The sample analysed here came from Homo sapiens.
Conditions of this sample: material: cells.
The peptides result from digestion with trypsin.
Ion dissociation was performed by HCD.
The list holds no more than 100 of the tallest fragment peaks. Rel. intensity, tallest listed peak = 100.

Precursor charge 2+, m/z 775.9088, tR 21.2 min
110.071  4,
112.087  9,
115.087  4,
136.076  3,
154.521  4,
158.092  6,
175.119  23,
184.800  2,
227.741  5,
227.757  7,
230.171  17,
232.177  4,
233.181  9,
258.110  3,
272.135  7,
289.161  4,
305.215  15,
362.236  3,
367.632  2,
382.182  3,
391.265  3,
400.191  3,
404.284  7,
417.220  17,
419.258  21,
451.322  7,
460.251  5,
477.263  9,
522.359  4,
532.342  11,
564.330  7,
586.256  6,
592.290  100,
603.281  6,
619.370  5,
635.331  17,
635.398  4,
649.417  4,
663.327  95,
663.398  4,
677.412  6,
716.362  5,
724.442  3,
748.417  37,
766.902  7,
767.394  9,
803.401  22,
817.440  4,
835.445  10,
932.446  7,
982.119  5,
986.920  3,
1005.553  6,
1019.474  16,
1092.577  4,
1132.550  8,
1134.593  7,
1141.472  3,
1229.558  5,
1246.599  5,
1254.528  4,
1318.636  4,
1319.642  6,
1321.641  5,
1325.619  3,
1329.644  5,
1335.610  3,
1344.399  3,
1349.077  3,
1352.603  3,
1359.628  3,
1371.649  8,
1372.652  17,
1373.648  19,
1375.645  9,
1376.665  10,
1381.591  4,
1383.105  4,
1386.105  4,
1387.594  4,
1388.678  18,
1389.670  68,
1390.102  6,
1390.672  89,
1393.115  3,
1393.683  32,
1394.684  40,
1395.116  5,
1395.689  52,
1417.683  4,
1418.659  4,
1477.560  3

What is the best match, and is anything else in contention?
(+304.21)-NISESLGEQNR [high]

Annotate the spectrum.
y1 = 175.119; y2 = 289.161; y3 = 417.220; y5 = 603.281; y6 = 716.362; y7 = 803.401; y8 = 932.446; y9 = 1019.474; y10 = 1132.550; b1 = 419.258; b2 = 532.342; b3 = 619.370; b4 = 748.417; b5 = 835.445; b7 = 1005.553; b8 = 1134.593; y1-17 = 158.092; y2-17 = 272.135; y3-17 = 400.191; y5-17 = 586.256; b5-18 = 817.440; a1 = 391.265; p-18^2+ = 766.902; p-17^2+ = 767.394; imm(R-17) = 112.087; tag ion = 305.215

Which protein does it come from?
DNA endonuclease RBBP8 (RBBP8, Q99708), residues 411 to 421.

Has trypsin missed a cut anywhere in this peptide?
The peptide contains none.

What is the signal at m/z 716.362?
Peak m/z 716.362 -> y6: the last 6 residues (LGEQNR), charge 1+.